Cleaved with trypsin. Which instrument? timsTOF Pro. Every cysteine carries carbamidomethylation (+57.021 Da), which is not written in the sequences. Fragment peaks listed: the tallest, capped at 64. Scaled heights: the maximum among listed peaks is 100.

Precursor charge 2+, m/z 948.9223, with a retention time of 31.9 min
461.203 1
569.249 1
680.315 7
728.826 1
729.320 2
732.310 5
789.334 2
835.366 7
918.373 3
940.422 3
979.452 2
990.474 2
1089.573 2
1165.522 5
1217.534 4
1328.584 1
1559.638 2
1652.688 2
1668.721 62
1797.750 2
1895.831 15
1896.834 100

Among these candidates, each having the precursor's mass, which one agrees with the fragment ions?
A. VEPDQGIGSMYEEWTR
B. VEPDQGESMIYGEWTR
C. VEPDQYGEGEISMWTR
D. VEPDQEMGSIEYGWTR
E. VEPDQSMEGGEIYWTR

Option C. b and y ions matched: 5 for A, 5 for B, 12 for C, 5 for D and 5 for E.

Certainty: 99%
Annotation: 461.203 = EISM internal | 569.249 = b5 | 680.315 = y5 | 728.826 = y12(2+) | 732.310 = b6 | 789.334 = b7 | 918.373 = b8 | 940.422 = p-NH3(2+) | 979.452 = y8 | 1165.522 = y10 | 1217.534 = b11 | 1328.584 = y11 | 1668.721 = y14 | 1797.750 = y15 | 1896.834 = p